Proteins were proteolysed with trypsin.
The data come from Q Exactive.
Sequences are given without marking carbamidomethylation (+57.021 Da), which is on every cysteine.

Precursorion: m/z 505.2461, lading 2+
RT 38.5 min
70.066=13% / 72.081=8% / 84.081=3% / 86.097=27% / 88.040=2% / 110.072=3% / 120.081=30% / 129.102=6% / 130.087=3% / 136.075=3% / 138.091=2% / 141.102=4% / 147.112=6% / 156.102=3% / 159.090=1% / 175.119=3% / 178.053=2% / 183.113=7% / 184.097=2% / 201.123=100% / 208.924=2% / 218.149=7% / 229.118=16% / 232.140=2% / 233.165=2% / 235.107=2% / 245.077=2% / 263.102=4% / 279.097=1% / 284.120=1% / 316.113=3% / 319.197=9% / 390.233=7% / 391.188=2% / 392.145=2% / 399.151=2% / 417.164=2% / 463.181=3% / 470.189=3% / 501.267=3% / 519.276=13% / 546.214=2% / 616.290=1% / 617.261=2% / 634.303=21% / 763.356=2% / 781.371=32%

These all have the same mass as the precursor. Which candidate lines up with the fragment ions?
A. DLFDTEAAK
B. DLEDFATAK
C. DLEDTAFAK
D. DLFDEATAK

Answer D: DLFDEATAK.

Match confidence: 0.99
What each peak is: 147.112 y1, 218.149 y2, 319.197 y3, 390.233 y4, 519.276 y5, 634.303 y6, 781.371 y7, 391.188 y7^2+, 229.118 b2, 129.102 y1-H2O, 130.087 y1-NH3, 501.267 y5-H2O, 616.290 y6-H2O, 763.356 y7-H2O, 88.040 a1, 201.123 a2, 235.107 internal FD-CO, 245.077 internal DE, 263.102 internal FD, 316.113 internal DEA, 392.145 internal FDE, 417.164 internal DEAT, 463.181 internal FDEA, 84.081 imm K-NH3, 86.097 imm L/I, 120.081 imm F